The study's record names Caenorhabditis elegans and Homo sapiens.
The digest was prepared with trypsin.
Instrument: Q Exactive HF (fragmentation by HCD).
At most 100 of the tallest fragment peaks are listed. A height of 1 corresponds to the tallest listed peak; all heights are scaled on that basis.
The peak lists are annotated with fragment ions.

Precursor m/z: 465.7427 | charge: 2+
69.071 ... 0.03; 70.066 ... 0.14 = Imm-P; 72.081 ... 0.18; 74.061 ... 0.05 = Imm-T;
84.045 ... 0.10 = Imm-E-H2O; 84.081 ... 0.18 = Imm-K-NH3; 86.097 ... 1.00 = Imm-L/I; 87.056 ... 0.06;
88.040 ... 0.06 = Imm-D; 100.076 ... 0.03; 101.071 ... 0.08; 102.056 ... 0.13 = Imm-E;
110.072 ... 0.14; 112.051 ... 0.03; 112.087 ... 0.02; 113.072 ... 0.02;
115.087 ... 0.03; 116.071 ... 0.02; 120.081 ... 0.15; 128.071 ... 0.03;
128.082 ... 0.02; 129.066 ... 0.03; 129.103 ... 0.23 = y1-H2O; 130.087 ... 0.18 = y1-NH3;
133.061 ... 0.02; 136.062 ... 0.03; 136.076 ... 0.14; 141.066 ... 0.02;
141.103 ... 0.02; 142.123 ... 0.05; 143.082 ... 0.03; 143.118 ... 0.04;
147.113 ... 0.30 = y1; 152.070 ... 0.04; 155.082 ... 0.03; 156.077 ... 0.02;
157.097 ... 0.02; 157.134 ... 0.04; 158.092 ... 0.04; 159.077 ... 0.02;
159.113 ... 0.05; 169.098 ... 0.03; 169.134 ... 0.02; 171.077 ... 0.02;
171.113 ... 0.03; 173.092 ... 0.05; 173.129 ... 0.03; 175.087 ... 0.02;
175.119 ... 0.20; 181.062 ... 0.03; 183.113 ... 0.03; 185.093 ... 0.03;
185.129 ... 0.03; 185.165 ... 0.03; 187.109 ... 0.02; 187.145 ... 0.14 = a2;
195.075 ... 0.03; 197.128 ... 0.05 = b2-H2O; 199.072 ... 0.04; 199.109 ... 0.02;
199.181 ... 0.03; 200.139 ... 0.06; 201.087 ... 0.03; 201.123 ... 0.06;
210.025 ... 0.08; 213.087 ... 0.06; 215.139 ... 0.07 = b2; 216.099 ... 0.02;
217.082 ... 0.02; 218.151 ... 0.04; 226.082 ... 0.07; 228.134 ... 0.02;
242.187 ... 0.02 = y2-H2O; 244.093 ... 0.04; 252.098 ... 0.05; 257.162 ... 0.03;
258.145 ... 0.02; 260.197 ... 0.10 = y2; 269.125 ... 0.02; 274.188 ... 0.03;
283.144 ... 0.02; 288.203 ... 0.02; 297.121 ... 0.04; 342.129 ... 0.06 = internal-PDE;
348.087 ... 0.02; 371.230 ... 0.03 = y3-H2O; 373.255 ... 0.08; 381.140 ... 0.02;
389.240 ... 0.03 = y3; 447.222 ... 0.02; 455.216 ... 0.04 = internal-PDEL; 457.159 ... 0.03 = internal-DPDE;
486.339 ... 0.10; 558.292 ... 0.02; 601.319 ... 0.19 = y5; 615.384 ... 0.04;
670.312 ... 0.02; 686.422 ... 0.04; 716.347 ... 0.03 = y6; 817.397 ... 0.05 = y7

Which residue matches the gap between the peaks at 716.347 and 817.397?
Between the peaks lies a gap of 101.050, matching threonine (T), for which the residue mass is 101.048.

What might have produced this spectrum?
- ITDPDELK	0.99